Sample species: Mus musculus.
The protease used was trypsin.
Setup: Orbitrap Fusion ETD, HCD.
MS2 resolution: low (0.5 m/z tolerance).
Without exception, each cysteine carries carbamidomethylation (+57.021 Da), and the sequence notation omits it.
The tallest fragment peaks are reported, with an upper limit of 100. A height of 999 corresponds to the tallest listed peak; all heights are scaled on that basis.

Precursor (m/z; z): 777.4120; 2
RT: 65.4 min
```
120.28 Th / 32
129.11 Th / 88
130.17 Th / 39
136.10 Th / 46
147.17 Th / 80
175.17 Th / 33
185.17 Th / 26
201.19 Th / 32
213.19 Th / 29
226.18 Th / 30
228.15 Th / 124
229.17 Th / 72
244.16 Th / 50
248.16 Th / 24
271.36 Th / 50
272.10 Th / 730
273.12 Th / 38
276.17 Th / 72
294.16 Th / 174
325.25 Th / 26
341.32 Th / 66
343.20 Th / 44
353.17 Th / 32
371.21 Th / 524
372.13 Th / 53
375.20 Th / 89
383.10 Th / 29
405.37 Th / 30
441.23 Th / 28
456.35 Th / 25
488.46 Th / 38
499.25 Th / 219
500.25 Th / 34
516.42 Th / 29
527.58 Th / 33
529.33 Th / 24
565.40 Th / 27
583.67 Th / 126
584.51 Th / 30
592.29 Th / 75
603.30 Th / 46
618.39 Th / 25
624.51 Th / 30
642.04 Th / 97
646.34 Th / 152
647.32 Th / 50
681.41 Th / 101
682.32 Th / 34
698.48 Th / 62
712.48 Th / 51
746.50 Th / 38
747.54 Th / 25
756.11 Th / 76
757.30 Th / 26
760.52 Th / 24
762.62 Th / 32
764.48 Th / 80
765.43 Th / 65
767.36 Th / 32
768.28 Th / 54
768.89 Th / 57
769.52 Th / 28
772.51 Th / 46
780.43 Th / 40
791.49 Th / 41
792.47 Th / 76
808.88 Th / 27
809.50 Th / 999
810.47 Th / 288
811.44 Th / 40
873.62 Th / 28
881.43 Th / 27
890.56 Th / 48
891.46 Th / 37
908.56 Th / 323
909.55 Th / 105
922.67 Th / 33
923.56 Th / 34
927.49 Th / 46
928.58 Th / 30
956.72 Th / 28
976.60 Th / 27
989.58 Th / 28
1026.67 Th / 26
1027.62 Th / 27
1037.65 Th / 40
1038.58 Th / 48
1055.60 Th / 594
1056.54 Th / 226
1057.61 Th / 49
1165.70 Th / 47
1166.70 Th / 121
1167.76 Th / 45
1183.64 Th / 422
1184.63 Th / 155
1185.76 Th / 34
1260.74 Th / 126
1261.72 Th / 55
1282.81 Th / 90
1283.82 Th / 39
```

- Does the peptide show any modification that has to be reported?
  Affirmative: carbamylation on the N-terminus.

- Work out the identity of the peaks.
  147.17 = y1 +K, 294.16 = y2 +F, 565.40 = y4 +RD, 712.48 = y5 +F, 809.50 = y6 +P, 908.56 = y7 +V, 1055.60 = y8 +F, 1183.64 = y9 +Q, 1282.81 = y10 +V, 642.04 = y10++, 272.10 = b2 +[+43.0058]-DI, 371.21 = b3 +V, 499.25 = b4 +Q, 646.34 = b5 +F, 989.58 = b8 +VPF, 1260.74 = b10 +RD, 129.11 = y1-H2O, 276.17 = y2-H2O, 791.49 = y6-H2O, 792.47 = y6-NH3, 890.56 = y7-H2O, 1037.65 = y8-H2O, 1038.58 = y8-NH3, 1165.70 = y9-H2O, 1166.70 = y9-NH3, 353.17 = b3-H2O, 244.16 = a2, 343.20 = a3, 618.39 = a5, 372.13 = b3 M+1, 500.25 = b4 M+1, 647.32 = b5 M+1, 810.47 = y6 M+1, 909.55 = y7 M+1, 1056.54 = y8 M+1, 1167.76 = y9-NH3 M+1, 1184.63 = y9 M+1, 1261.72 = b10 M+1, 1283.82 = y10 M+1

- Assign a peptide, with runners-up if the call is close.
  [+43.0058]-DIVQFVPFRDFK
Chance of being right: 90%

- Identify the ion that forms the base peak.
  mz=809.50; ion=y6; description=the last 6 residues (PFRDFK), charge 1+

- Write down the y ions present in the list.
  y1, y2, y4, y5, y6, y7, y8, y9 and y10.

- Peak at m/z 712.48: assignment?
  The peak at m/z 712.48 belongs to y5, i.e. the last 5 residues (FRDFK), charge 1+.